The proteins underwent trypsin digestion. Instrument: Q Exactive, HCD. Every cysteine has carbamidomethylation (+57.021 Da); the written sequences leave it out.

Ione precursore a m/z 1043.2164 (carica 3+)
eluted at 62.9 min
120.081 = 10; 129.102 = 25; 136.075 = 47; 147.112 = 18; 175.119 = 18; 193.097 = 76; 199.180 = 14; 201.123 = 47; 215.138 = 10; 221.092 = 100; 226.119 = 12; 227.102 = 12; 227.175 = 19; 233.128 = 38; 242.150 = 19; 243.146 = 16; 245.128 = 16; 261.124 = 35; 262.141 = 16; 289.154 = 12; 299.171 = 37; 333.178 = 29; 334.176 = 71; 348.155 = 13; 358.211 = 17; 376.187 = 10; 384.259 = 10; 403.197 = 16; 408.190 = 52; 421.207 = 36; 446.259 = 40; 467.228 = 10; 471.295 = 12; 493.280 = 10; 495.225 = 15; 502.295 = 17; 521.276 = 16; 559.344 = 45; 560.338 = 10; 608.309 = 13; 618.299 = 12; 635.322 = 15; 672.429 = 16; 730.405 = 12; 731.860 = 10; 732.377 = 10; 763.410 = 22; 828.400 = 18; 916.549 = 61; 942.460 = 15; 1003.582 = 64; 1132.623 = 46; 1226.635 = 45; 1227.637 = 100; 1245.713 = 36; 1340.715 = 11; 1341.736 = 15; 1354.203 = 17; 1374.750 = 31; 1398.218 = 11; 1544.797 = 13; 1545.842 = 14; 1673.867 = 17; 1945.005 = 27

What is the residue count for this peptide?
Number of residues: 28.

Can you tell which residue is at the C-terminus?
Lysine [K].

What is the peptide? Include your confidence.
GYLSPYFINKPETGSVELESPFILLADK
Confidence: 99%

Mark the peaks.
imm(F)	120.081
y1-H2O	129.102
imm(Y)	136.075
y1	147.112
a2	193.097
internal IL-CO	199.180
internal LS	201.123
b2	221.092
internal PE	227.102
internal IL	227.175
internal PY-CO	233.128
internal NK	243.146
internal PF	245.128
internal PY	261.124
y2	262.141
y3	333.178
b3	334.176
internal SPY	348.155
internal PFI	358.211
b4-H2O	403.197
internal PYF	408.190
b4	421.207
y4	446.259
internal PFIL	471.295
internal SPYF	495.225
y9++	502.295
internal PYFI	521.276
y5	559.344
internal PYFIN	635.322
y6	672.429
internal PYFINK	763.410
b7	828.400
y8	916.549
y9	1003.582
y10	1132.623
y11	1245.713
y24++	1354.203
y12	1374.750
b25++	1398.218
y18	1945.005